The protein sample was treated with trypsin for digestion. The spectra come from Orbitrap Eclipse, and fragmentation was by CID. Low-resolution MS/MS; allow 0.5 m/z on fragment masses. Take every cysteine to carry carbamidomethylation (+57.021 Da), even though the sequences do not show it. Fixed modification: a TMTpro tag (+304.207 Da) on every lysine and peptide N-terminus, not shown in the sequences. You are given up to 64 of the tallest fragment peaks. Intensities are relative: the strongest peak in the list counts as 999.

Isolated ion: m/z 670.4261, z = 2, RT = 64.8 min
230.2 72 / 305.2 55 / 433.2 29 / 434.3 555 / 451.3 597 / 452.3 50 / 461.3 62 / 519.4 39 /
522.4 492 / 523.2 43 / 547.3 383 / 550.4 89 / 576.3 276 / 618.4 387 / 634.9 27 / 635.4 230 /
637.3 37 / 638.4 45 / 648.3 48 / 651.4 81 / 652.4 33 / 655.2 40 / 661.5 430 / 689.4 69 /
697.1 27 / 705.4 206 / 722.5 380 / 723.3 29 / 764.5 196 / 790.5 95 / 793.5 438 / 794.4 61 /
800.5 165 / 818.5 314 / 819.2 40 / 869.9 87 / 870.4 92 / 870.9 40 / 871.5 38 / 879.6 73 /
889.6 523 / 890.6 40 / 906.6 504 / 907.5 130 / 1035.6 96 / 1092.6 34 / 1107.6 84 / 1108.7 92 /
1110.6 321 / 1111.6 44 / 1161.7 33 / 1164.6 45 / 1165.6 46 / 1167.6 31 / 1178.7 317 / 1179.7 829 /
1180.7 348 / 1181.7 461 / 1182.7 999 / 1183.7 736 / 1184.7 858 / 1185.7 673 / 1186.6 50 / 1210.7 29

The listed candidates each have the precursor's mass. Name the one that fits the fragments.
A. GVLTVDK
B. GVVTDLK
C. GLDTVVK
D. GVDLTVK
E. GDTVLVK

Choice D (GVDLTVK).

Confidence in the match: firm
Fragment matches:
451.3: y1
452.3: y1 M+1
461.3: b2
550.4: y2
576.3: b3
651.4: y3
652.4: y3 M+1
661.5: prec-H2O(2+)
689.4: b4
764.5: y4
790.5: b5
879.6: y5
889.6: b6
890.6: b6 M+1